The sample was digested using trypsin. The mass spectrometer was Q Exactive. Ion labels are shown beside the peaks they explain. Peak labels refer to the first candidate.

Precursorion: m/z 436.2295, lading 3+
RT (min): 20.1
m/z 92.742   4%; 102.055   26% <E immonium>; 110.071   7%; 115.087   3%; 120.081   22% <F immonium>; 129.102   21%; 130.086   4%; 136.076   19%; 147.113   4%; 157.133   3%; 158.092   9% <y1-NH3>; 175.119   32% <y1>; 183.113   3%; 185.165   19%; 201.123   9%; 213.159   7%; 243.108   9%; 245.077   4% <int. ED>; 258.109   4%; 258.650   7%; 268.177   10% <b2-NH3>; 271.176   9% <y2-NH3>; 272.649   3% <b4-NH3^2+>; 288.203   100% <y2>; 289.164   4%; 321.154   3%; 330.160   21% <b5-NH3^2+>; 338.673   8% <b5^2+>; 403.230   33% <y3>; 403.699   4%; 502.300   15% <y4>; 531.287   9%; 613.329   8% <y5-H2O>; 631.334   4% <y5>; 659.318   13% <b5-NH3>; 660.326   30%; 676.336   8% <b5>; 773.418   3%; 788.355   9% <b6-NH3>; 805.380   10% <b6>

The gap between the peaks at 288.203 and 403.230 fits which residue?
Gap 115.027: aspartate (D), residue mass 115.027.

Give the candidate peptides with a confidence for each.
1. KRFEDEVDLR, 0.99

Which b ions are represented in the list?
b5 and b6.